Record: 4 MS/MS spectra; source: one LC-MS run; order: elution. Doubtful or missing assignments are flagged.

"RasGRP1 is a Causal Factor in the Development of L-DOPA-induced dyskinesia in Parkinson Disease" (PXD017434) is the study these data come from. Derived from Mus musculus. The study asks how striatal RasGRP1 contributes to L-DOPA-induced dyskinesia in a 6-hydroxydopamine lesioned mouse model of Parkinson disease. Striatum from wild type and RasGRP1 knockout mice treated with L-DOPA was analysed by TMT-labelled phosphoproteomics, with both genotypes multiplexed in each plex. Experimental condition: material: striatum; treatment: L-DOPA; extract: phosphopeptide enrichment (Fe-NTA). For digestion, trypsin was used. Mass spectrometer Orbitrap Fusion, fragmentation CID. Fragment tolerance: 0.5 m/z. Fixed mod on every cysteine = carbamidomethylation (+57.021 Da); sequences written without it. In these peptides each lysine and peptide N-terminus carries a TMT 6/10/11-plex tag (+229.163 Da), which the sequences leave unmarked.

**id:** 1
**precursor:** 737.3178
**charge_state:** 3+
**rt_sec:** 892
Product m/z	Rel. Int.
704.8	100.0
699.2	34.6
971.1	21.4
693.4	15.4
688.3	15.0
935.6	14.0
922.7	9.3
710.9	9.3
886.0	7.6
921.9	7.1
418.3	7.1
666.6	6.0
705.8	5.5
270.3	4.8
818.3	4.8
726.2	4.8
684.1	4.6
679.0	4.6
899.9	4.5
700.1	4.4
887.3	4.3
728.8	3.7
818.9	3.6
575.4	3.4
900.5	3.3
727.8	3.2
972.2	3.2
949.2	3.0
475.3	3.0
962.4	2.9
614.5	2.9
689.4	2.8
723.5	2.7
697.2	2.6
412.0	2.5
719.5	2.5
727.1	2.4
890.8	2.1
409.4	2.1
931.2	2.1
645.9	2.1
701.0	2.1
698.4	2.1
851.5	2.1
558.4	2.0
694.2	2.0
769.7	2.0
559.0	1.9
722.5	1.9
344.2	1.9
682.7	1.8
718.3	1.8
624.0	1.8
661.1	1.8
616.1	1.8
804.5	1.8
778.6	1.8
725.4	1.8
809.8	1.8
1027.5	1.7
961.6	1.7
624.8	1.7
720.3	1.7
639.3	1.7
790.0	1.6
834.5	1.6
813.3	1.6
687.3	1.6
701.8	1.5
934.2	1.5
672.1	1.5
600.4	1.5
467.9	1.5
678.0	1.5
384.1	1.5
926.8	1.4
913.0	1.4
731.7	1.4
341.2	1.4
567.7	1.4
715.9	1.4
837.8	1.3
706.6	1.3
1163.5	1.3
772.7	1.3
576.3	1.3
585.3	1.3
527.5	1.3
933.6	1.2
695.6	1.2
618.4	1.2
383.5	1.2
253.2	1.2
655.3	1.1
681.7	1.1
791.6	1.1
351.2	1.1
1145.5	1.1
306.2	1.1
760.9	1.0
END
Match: NHRES(+79.97)NSNQCVYAAHN
Estimated confidence: 0.95
Calculated mass: 2208.9323 Da | Mass error: -0.3 ppm | Cleavage: one end was not made by the enzyme | Residues the ladder does not order: N1-N8, Q9-V11
Peaks accounted for: y2 = 270.3, b6-98^2 = 475.3, y5 = 575.4, y5 iso1 = 576.3, b15^3 = 693.4, precursor-98^3 = 704.8, b11^2 = 818.3, b12^2 = 899.9, b14-98^2 = 921.9, b13^2 = 935.6, y8 = 962.4, b14^2 = 971.1

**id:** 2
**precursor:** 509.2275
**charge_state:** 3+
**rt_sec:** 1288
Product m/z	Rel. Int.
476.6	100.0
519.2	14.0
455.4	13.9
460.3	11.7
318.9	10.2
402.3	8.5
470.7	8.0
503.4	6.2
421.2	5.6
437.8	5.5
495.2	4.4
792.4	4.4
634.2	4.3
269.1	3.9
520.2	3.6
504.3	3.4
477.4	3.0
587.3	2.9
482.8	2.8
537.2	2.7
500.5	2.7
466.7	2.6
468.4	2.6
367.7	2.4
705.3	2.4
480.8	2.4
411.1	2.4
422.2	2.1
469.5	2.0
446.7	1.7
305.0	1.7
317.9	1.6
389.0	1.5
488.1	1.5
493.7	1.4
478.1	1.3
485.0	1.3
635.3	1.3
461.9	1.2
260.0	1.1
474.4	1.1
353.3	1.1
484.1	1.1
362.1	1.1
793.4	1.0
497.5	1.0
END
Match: THS(+79.97)VSADPSCR
Estimated confidence: 0.90
Other candidates: T(+79.97)HSVSADPSCR (0.05)
Calculated mass: 1524.6595 Da | Mass error: +0.8 ppm | Organism: Mus musculus | Residues the ladder does not order: T1-H2, S3-V4, P8-R11
Peaks accounted for (first sequence): b3-98^2 = 269.1, b4-98^2 = 318.9, b4^2 = 367.7, b5-18^2 = 402.3, b5^2 = 411.1, b7-98^2 = 455.4, b2 = 468.4, precursor-98^3 = 476.6, y9-98^2 = 480.8, b7-18^2 = 495.2, y4 = 519.2, y4 iso1 = 520.2, b3-98 = 537.2, y5 = 634.2, y6 = 705.3, y7 = 792.4, y7 iso1 = 793.4

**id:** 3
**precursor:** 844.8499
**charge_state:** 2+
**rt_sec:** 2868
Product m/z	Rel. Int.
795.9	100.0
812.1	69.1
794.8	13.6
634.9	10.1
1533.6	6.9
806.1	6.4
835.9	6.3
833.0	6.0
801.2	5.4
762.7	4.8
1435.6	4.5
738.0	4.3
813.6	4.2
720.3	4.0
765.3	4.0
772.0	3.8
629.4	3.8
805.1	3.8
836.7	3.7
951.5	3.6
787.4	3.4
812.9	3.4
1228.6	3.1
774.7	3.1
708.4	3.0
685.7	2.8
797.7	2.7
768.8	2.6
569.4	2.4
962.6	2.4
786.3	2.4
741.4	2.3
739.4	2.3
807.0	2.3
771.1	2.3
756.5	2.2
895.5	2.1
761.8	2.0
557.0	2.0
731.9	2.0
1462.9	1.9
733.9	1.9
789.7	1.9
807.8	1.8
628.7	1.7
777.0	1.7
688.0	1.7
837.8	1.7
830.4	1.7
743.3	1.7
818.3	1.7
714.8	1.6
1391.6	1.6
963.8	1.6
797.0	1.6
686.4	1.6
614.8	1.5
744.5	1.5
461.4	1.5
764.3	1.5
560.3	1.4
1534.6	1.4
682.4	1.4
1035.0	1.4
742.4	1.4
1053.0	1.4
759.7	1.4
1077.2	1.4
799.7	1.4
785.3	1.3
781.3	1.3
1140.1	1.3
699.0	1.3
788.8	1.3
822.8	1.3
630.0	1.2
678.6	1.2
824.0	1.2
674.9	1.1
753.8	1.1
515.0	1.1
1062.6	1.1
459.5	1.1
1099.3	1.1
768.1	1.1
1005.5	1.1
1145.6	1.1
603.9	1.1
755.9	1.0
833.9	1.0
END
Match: ESNS(+79.97)NQCVYAAH
Estimated confidence: 0.75
Other candidates: ES(+79.97)NSNQCVYAAH (0.20)
Peaks accounted for (first sequence): b4-98 = 629.4, y6 = 720.3, b5-98 = 743.3, precursor-98^2 = 795.9, precursor-18^2 = 835.9, b6-18 = 951.5, y8 = 962.6, b8 = 1228.6, b11-98 = 1435.6, b11 = 1533.6, b11 iso1 = 1534.6

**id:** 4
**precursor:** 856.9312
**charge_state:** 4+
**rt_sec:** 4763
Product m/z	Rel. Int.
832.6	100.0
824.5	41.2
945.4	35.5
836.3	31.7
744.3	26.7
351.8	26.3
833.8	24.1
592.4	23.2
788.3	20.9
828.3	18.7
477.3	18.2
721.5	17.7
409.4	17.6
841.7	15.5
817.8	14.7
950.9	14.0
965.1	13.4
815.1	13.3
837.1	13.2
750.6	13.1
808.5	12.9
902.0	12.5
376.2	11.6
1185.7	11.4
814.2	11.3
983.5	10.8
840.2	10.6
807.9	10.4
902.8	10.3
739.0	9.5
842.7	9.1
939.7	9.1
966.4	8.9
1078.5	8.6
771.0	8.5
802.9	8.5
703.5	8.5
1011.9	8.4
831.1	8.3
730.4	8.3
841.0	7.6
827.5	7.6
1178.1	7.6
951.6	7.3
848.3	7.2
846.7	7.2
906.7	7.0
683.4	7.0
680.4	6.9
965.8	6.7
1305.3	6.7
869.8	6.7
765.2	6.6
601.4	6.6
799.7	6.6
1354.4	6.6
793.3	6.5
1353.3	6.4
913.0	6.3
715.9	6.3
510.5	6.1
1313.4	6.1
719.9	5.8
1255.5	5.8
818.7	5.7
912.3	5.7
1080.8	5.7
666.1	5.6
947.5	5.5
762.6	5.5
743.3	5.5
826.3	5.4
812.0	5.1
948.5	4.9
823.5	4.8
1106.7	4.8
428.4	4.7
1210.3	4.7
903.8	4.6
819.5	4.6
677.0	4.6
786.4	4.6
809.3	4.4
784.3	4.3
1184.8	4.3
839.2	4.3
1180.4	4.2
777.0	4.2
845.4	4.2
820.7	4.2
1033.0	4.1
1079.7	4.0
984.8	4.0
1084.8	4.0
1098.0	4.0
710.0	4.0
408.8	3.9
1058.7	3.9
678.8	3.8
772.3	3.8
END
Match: KN(+0.98)DGVKESSESTNTT(+79.97)IEDEDTK
Estimated confidence: 0.80
Peaks accounted for: b2^2 = 351.8, y1 = 376.2, b3^2 = 409.4, y2 = 477.3, y3 = 592.4, y4 = 721.5, b7^2 = 730.4, y11^2 or b16-98^3 = 788.3, precursor-98^4 = 832.6, y5 = 836.3, y5 iso1 = 837.1, b19^3 = 945.4, y6-18 = 947.5, y15^2 = 983.5, y7 = 1078.5